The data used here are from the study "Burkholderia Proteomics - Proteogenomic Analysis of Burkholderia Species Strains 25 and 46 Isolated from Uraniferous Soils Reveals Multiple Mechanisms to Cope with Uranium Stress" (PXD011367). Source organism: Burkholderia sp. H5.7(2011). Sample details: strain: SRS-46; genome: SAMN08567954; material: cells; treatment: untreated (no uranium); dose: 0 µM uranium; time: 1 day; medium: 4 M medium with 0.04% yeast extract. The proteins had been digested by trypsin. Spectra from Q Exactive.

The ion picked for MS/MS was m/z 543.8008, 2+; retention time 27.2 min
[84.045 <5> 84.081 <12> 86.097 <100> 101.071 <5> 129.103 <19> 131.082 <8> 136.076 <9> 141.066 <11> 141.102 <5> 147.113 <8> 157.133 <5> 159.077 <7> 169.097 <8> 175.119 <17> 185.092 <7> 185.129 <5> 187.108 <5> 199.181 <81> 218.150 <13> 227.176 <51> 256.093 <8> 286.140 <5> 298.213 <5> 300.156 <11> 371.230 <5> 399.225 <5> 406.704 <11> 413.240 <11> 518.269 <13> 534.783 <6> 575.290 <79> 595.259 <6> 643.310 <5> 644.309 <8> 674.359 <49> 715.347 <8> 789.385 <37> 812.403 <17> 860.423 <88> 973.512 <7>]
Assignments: 86.097: imm L/I, 860.423: y9, 199.181: a2, 575.290: y6, 227.176: b2, 674.359: y7, 789.385: y8, 175.119: y1, 518.269: y5, 413.240: b4, 141.066: internal GT-H2O, 300.156: internal LAD, 131.082: internal GT-CO, 159.077: internal GT, 973.512: y10, 298.213: b3, 286.140: internal ADV, 185.129: internal LA, 157.133: internal LA-CO, 399.225: internal LADV
Top candidate: LLADVGGTNAR
Match probability: 99%
Chemical formula: C45H79N15O16
Monoisotopic mass: 1085.5829 Da
Cleavages seen: 7 of 10
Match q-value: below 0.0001